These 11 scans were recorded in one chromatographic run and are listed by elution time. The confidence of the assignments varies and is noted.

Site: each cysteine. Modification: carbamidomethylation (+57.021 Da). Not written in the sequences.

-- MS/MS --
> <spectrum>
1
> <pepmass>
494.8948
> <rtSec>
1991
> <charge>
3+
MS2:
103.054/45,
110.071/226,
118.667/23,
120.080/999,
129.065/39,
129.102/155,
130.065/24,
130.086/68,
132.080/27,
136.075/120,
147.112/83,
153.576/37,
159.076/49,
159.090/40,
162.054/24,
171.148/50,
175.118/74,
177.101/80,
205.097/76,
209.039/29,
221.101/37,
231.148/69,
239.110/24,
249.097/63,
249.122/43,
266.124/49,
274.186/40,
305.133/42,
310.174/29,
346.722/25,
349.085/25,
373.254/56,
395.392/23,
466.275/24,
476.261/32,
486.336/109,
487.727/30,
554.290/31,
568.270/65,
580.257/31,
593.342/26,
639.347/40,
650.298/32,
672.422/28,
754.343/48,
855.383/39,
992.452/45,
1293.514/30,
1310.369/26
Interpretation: no peptide assigned

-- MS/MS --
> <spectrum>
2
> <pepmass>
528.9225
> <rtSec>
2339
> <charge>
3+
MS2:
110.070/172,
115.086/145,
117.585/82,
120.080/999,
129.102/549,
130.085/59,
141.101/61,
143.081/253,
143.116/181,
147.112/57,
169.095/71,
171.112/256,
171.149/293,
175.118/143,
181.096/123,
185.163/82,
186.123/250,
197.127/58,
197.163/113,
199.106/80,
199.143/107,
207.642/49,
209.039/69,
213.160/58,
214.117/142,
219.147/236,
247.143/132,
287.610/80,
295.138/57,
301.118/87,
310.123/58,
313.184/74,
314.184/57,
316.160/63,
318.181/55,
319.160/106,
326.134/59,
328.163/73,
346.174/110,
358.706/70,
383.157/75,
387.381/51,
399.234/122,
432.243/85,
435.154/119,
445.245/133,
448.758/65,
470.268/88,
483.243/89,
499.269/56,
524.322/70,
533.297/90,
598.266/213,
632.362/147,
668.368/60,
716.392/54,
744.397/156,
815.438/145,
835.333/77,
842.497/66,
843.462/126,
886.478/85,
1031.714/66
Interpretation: HHCPSFSVVTLGDK with an M+1 precursor, high
PTMs: only the fixed ones | Intensity explained: 31% | Bonds covered: 6 of 13
Assigned peaks:
imm(H): 110.070
imm(F): 120.080
y1-18: 129.102
y1-17: 130.085
y1: 147.112
b5-18^2: 301.118
b5^2: 310.123
y3: 319.160
y4: 432.243
b3: 435.154
y6: 632.362
b7-18: 835.333

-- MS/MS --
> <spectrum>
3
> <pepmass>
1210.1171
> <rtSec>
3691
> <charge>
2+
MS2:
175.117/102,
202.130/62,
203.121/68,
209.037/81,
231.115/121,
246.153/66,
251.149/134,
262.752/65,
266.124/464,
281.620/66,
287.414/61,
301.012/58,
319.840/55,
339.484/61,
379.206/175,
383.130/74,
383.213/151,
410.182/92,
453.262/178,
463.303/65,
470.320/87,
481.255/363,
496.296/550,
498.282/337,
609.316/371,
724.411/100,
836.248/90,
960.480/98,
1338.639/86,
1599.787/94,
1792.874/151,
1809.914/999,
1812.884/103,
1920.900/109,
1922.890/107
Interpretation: VMIHQPLGGFQGQATEIDIHAR with an M+1 precursor, high
PTMs: none | Intensity explained: 72% | Bonds covered: 9 of 21
Assigned peaks:
y1: 175.117
a2: 203.121
b2: 231.115
y2: 246.153
internal-IH: 251.149
internal-HQ: 266.124
internal-IHQ: 379.206
y3: 383.213
a4: 453.262
b4: 481.255
y4: 496.296
b5: 609.316
y6: 724.411
y18-18^2: 960.480
y15: 1599.787
y17-17: 1792.874
y17: 1809.914

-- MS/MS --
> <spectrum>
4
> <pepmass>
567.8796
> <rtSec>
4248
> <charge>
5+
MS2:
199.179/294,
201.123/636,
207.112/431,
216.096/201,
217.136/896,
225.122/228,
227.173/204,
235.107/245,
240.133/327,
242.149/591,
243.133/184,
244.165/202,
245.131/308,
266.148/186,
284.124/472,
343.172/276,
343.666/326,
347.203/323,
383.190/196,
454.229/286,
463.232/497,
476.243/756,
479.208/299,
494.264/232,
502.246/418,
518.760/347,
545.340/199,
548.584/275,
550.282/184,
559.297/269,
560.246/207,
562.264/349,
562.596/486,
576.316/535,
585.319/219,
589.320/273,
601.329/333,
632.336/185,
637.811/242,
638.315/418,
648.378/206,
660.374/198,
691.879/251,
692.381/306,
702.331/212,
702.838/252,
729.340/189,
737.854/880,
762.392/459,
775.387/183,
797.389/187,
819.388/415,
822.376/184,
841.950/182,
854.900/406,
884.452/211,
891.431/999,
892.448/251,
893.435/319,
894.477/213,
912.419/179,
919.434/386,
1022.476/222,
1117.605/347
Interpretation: MKELVPADLEAYAETHSMSESAIRR with an M+1 precursor, high
PTMs: none | Intensity explained: 28% | Bonds covered: 9 of 24
Assigned peaks:
internal-PAD: 284.124
internal-VPAD: 383.190
y9^2: 518.760
b5: 601.329
y11^2: 637.811
y11^2 isotope: 638.315
y12^2: 702.331
y12^2 isotope: 702.838
y13-17^2: 729.340
y13^2: 737.854
y14^2: 819.388
y15^2: 854.900
b8: 884.452
b16-17^2: 891.431
y16^2: 919.434

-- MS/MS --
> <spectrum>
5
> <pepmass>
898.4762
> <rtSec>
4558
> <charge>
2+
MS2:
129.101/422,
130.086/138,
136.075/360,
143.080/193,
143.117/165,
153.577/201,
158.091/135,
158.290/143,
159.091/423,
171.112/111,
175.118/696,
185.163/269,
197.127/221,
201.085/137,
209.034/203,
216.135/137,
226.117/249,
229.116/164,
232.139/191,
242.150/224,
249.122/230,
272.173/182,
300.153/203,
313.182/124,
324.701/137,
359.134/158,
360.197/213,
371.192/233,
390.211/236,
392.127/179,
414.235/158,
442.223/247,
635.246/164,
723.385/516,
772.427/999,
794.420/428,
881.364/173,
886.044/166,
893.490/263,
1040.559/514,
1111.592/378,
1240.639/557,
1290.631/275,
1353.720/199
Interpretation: AAVEAIEAFVAPHVGTGR with an M+1 precursor, very high
PTMs: none | Intensity explained: 51% | Bonds covered: 13 of 17
Assigned peaks:
b2: 143.080
internal-AV-28: 143.117
y1-17: 158.091
internal-AV: 171.112
y1: 175.118
internal-EA: 201.085
internal-VE: 229.116
y2: 232.139
b3: 242.150
internal-AVE: 300.153
b4: 371.192
y4: 390.211
a5: 414.235
b5: 442.223
y7: 723.385
y8: 794.420
y9: 893.490
y10: 1040.559
y11: 1111.592
y12: 1240.639
y13: 1353.720

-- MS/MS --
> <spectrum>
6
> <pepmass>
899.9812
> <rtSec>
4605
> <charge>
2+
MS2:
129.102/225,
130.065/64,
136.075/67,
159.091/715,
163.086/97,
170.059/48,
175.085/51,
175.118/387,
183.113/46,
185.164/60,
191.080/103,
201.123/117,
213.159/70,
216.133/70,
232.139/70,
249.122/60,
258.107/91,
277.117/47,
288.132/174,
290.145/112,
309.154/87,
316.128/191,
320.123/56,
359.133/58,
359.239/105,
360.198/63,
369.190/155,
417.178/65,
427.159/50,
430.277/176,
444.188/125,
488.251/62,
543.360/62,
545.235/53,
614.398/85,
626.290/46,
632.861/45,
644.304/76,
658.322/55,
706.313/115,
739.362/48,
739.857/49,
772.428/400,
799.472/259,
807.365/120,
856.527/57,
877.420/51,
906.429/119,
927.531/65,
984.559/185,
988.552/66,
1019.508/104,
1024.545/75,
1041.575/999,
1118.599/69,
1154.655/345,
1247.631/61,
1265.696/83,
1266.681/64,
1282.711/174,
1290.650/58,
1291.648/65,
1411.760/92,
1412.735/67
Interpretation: VTWEQIGGQGQAIAAIR with an M+1 precursor, very high
PTMs: none | Intensity explained: 61% | Bonds covered: 13 of 16
Assigned peaks:
imm(W): 159.091
y1: 175.118
b2-18: 183.113
b2: 201.123
internal-EQ: 258.107
internal-TW: 288.132
internal-WE: 316.128
y3: 359.239
b3-18: 369.190
internal-TWE: 417.178
y4: 430.277
internal-WEQ: 444.188
y5: 543.360
internal-TWEQ: 545.235
y6: 614.398
b5-18: 626.290
b5: 644.304
y8: 799.472
y9: 927.531
y10: 984.559
y11-17: 1024.545
y11: 1041.575
y12: 1154.655
y13-17: 1265.696
y13: 1282.711
y14: 1411.760

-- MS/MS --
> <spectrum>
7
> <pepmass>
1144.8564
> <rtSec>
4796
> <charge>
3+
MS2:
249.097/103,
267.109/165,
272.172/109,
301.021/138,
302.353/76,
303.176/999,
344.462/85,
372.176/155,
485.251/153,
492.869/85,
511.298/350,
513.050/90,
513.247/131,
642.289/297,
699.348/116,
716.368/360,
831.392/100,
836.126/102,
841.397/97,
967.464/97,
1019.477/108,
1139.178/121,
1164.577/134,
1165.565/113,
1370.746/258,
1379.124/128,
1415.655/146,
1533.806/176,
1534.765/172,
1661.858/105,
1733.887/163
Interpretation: VFEHELQSCLFSCIHEGGHGLYDQGLDQR with an M+1 precursor, high
PTMs: only the fixed ones | Intensity explained: 52% | Bonds covered: 8 of 28
Assigned peaks:
internal-EH-18: 249.097
internal-EH: 267.109
y2: 303.176
a4: 485.251
b4: 513.247
b5: 642.289
y6-17: 699.348
y6: 716.368
y7: 831.392
y15^2: 841.397
y10: 1164.577
y13: 1415.655

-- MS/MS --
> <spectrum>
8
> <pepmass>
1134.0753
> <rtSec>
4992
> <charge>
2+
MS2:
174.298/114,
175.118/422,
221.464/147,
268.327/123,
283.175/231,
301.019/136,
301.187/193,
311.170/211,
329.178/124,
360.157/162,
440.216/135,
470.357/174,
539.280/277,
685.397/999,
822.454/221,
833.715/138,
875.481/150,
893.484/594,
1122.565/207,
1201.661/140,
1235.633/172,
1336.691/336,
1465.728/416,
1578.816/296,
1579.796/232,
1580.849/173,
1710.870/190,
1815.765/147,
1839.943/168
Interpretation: AGSIVEMIETLNDAHPGLKDR with an M+1 precursor, very high
PTMs: none | Intensity explained: 68% | Bonds covered: 10 of 20
Assigned peaks:
y1: 175.118
a4: 301.187
b4-18: 311.170
b4: 329.178
internal-VEM: 360.157
b6-18: 539.280
y6: 685.397
y7: 822.454
y8-18: 875.481
y8: 893.484
y10: 1122.565
y11: 1235.633
y12: 1336.691
y13: 1465.728
y14: 1578.816

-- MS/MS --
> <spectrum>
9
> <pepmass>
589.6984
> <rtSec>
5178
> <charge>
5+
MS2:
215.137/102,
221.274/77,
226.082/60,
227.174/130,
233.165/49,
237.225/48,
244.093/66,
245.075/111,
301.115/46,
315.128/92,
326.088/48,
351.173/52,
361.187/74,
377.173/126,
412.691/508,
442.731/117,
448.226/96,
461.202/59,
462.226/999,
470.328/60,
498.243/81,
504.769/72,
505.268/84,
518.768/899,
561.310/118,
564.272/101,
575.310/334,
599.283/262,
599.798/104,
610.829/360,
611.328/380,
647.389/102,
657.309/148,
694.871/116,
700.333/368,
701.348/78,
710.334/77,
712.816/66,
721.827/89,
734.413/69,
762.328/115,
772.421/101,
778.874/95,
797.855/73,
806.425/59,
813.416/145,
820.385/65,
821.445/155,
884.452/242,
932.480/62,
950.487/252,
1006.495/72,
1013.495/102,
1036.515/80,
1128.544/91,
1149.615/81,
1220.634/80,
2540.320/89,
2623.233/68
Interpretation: DRSWAHAVLIAPALEDANEALTHTADR with an M+1 precursor, very high
PTMs: none | Intensity explained: 73% | Bonds covered: 17 of 26
Assigned peaks:
internal-LT: 215.137
internal-NE-18: 226.082
internal-LI: 227.174
internal-NE: 244.093
internal-ED: 245.075
internal-DAN: 301.115
internal-ANE: 315.128
y3: 361.187
b6^2: 377.173
b7^2: 412.691
y8^2: 442.731
y4: 462.226
y9-18^2: 498.243
b9^2: 518.768
y10^2: 564.272
b10^2: 575.310
y5: 599.283
y11^2: 599.798
b11^2: 610.829
b11^2 isotope: 611.328
y12^2: 657.309
b13^2: 694.871
y6: 700.333
y13-18^2: 712.816
y13^2: 721.827
y7: 813.416
y8: 884.452
y9: 1013.495
b9: 1036.515
b10: 1149.615
b11: 1220.634

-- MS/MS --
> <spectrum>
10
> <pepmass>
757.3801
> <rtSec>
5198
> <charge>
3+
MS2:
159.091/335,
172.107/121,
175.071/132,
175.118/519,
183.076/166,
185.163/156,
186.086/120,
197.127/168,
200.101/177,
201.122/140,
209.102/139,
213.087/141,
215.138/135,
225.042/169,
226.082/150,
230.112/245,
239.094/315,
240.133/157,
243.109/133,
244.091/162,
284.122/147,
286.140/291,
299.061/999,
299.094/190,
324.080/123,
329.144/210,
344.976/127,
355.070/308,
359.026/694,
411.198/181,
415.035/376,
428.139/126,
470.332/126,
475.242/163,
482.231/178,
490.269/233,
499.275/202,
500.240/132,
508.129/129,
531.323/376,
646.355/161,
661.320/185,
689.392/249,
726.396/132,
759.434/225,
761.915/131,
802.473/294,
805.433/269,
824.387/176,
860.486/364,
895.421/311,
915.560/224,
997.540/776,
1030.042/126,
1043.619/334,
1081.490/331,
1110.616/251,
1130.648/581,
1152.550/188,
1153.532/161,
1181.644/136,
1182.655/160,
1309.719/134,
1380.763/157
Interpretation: DSNQDVSAAAGAAIHTLDLTAAR with an M+2 precursor, very high
PTMs: none | Intensity explained: 34% | Bonds covered: 13 of 22
Assigned peaks:
a2: 175.071
y1: 175.118
internal-AAG: 200.101
internal-SAA: 230.112
b3-18: 299.094
b4-17: 428.139
y9-18^2: 490.269
y9^2: 499.275
y5: 531.323
y6: 646.355
y15^2: 726.396
y7: 759.434
y16^2: 761.915
y17^2: 805.433
y8: 860.486
y9: 997.540
y10: 1110.616
y11: 1181.644
y11 isotope: 1182.655
y13: 1309.719
y14: 1380.763

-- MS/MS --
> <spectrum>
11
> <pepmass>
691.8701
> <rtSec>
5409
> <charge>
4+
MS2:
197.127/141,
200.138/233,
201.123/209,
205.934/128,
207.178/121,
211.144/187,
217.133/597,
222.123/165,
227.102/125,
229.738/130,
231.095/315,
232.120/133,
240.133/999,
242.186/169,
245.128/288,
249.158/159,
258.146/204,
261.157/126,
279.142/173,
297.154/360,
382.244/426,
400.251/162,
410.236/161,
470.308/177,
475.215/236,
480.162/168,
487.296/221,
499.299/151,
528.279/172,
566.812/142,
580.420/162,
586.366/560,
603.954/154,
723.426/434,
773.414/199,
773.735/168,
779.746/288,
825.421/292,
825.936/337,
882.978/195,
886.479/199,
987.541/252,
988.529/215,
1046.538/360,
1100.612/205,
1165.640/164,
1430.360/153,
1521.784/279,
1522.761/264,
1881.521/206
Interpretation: EKGIPFTEVLKEYELTYHVQLAR with an M+1 precursor, very high
PTMs: none | Intensity explained: 41% | Bonds covered: 11 of 22
Assigned peaks:
b2-18: 240.133
b2: 258.146
b3-18: 297.154
b4-18: 410.236
internal-PFTE: 475.215
y4: 487.296
y5: 586.366
y6: 723.426
b7: 773.414
y13^2: 825.421
y7: 886.479
y8: 987.541
y17^2: 1046.538
y9: 1100.612
y12: 1521.784

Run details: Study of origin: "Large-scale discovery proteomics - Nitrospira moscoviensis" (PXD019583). The sample was taken from Nitrospira moscoviensis. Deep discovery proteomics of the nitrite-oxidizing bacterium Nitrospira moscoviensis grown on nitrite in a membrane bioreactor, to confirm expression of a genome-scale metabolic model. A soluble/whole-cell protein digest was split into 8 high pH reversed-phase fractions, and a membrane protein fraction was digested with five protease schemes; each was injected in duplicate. Soluble proteins: bead/sonication lysis, TCA precipitation, urea, DTT/IAM, trypsin, high pH RP fractionation (8 fractions). Membranes: French press, ultracentrifugation, DDM solubilisation, LysC/trypsin/chymotrypsin digests, Oasis HLB. Nano-LC DDA on Q Exactive Plus, duplicate injections. Proteins were digested with trypsin.